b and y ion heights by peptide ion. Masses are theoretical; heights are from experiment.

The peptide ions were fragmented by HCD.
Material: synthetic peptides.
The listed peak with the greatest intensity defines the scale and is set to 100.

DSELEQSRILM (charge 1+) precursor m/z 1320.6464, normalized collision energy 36
(203.07 3) [b2]
(263.14 2) [y2]
(332.11 28) [b3]
(445.19 21) [b4]
(532.33 8) [y4]
(574.24 21) [b5]
(619.36 11) [y5]
(702.29 9) [b6]
(747.42 41) [y6]
(789.33 8) [b7]
(876.46 5) [y7]
(945.43 33) [b8]
(989.54 35) [y8]
(1058.51 7) [b9]
(1118.59 3) [y9]
(1171.60 16) [b10]
(1205.62 100) [y10]

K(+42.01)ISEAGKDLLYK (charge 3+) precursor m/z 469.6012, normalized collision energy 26
(147.11 10) [y1]
(284.20 11) [b2]
(310.18 8) [y2]
(371.23 2) [b3]
(418.75 3) [y7++]
(423.26 2) [y3]
(436.23 2) [b8++]
(454.27 19) [y8++]
(492.77 4) [b9++]
(500.27 3) [b4]
(518.79 4) [y9++]
(536.34 4) [y4]
(549.31 2) [b10++]
(562.30 100) [y10++]
(618.85 29) [y11++]
(628.33 1) [b6]
(651.37 10) [y5]
(836.49 4) [y7]
(871.45 2) [b8]
(907.52 7) [y8]
(984.54 4) [b9]
(1097.62 3) [b10]

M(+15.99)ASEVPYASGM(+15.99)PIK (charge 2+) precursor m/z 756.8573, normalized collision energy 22
(219.08 15) [b2]
(306.11 4) [b3]
(357.25 3) [y3]
(435.15 18) [b4]
(490.25 4) [y9++]
(534.22 44) [b5]
(561.31 2) [y5]
(648.34 4) [y6]
(719.38 3) [y7]
(865.38 2) [b8]
(882.44 2) [y8]
(979.49 100) [y9]
(1078.56 10) [y10]
(1156.46 1) [b11]
(1207.60 5) [y11]
(1294.63 8) [y12]

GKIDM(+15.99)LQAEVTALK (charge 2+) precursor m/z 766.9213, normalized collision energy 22
(147.11 67) [y1]
(186.12 100) [b2]
(414.23 100) [b4]
(432.28 67) [y4]
(637.33 67) [b12++]
(674.35 33) [b6]
(731.43 67) [y7]
(859.49 100) [y8]
(1101.56 67) [b10]
(1119.61 100) [y10]
(1234.63 100) [y11]

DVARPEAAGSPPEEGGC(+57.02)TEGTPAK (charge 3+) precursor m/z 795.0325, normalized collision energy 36
(147.11 32) [y1]
(215.10 12) [b2]
(218.15 13) [y2]
(286.14 3) [b3]
(315.20 78) [y3]
(370.19 2) [b7++]
(405.71 10) [b8++]
(416.25 6) [y4]
(432.20 2) [y8++]
(434.22 6) [b9++]
(442.24 18) [b4]
(473.27 15) [y5]
(477.74 7) [b10++]
(526.26 4) [b11++]
(574.79 3) [b12++]
(602.31 9) [y6]
(666.79 22) [y13++]
(668.34 12) [b6]
(703.36 9) [y7]
(715.32 90) [y14++]
(739.37 17) [b7]
(810.41 17) [b8]
(863.39 6) [y8]
(867.43 24) [b9]
(920.41 8) [y9]
(954.46 100) [b10]
(977.44 23) [y10]
(1106.48 10) [y11]
(1235.52 5) [y12]
(1332.57 12) [y13]

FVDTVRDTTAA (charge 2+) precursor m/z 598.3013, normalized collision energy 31
(161.09 15) [y2]
(247.14 28) [b2]
(262.14 3) [y3]
(362.17 7) [b3]
(463.22 2) [b4]
(467.74 1) [b8++]
(518.26 2) [b9++]
(634.32 8) [y6]
(718.39 2) [b6]
(733.38 8) [y7]
(833.42 2) [b7]
(834.43 17) [y8]
(934.46 7) [b8]
(949.46 100) [y9]
(1035.51 13) [b9]
(1048.53 7) [y10]
(1106.55 4) [b10]

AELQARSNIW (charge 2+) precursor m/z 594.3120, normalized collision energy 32
(201.09 63) [b2]
(205.10 100) [y1]
(314.17 12) [b3]
(318.18 9) [y2]
(435.73 5) [b8++]
(442.23 7) [b4]
(492.27 4) [b9++]
(494.27 2) [y8++]
(513.27 1) [b5]
(669.37 9) [b6]
(675.36 14) [y5]
(746.39 51) [y6]
(756.40 5) [b7]
(870.44 86) [b8]
(874.45 59) [y7]
(983.53 64) [b9]
(987.54 48) [y8]
(1116.58 1) [y9]

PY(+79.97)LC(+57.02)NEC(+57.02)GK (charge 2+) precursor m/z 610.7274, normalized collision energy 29
(147.11 18) [y1]
(204.13 42) [y2]
(341.09 95) [b2]
(364.16 58) [y3]
(454.17 40) [b3]
(493.21 16) [y4]
(607.25 24) [y5]
(614.20 32) [b4]
(728.25 26) [b5]
(767.28 43) [y6]
(857.29 34) [b6]
(880.37 100) [y7]
(1017.32 5) [b7]
(1074.34 5) [b8]
(1123.39 66) [y8]

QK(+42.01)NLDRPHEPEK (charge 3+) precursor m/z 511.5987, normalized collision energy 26
(147.11 28) [y1]
(276.16 2) [y2]
(299.17 9) [b2]
(368.68 2) [y6++]
(373.21 29) [y3]
(446.74 20) [y7++]
(504.25 33) [y8++]
(560.79 21) [y9++]
(580.79 13) [b9++]
(617.81 100) [y10++]
(639.31 2) [y5]
(641.33 2) [b5]
(693.84 21) [b11++]
(702.87 24) [y11++]
(736.36 5) [y6]